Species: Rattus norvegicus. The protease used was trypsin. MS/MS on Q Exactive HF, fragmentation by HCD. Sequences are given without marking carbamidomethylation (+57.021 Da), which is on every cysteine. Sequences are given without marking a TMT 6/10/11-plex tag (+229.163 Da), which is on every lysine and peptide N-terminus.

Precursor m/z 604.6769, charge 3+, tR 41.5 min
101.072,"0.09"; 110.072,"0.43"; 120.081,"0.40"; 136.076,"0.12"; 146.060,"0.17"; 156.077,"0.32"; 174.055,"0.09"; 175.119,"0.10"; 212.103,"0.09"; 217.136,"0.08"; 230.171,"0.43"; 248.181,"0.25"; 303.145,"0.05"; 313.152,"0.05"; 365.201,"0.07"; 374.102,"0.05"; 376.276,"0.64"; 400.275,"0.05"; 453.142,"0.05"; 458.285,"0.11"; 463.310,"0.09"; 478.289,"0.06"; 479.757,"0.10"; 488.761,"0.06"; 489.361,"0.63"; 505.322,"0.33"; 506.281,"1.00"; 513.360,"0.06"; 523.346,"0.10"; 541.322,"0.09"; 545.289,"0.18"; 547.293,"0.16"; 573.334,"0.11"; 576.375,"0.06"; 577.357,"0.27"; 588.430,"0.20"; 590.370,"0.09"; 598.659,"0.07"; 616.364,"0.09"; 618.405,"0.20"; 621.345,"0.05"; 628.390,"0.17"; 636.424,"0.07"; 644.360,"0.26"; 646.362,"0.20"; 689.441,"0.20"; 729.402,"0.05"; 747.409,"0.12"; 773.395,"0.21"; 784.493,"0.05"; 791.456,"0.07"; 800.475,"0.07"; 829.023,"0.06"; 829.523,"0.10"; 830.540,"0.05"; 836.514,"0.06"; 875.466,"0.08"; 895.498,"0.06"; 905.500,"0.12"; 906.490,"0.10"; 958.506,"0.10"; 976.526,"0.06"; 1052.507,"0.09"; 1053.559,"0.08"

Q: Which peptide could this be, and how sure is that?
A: {"TTDVTQTFAIEK": "very high"}

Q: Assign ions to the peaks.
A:
376.276 → y1
505.322 → y2
618.405 → y3
689.441 → y4
836.514 → y5
547.293 → b3
646.362 → b4
747.409 → b5
875.466 → b6
976.526 → b7
729.402 → b5-H2O
958.506 → b7-H2O
101.072 → Q immonium
120.081 → F immonium
230.171 → cleaved tag

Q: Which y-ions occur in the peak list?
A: y1, y2, y3, y4 and y5.

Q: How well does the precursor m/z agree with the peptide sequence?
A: The computed m/z is 604.6767; the error is therefore +0.4 ppm.

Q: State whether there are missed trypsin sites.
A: None.